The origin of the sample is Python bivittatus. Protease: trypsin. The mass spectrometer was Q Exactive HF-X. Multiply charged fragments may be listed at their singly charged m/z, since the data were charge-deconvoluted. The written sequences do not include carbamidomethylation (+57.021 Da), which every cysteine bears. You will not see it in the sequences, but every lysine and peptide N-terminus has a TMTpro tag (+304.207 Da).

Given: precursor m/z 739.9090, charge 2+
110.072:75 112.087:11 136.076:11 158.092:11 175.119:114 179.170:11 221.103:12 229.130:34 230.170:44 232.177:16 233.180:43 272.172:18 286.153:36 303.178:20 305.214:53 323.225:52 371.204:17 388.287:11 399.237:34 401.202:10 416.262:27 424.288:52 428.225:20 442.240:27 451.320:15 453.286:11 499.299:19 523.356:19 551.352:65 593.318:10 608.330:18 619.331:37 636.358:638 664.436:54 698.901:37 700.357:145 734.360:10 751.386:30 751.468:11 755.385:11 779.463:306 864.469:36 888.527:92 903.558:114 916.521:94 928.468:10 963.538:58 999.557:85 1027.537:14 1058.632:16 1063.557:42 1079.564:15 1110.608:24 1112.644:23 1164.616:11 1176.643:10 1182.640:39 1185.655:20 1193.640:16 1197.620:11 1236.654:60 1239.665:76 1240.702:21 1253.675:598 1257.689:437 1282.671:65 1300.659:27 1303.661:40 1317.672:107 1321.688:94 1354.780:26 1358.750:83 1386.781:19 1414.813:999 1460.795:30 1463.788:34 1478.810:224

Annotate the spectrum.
[(175.12, "y1 +R"), (303.18, "y2 +Q"), (416.26, "y3 +I"), (700.36, "y5 +HM[Oxidation]"), (928.47, "y7 +LD"), (1027.54, "y8 +V"), (551.35, "b2 +FV"), (664.44, "b3 +L"), (779.46, "b4 +D"), (916.52, "b5 +H"), (1063.56, "b6 +M[Oxidation]"), (1176.64, "b7 +I"), (158.09, "y1-17"), (286.15, "y2-17"), (399.24, "y3-17"), (499.30, "y4-64"), (636.36, "y5-64"), (751.39, "y6-64"), (864.47, "y7-64"), (963.54, "y8-64"), (999.56, "b6-64"), (1112.64, "b7-64"), (1240.70, "b8-64"), (424.29, "a1"), (523.36, "a2"), (751.47, "a4"), (888.53, "a5"), (1478.81, "p"), (110.07, "imm H"), (112.09, "imm R-17"), (305.21, "tag ion")]

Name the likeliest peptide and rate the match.
* FVLDHM[Oxidation]IQR - 0.99

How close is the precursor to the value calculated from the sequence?
Calculated m/z: 739.9091; error: -0.1 ppm.

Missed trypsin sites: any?
Count: 0.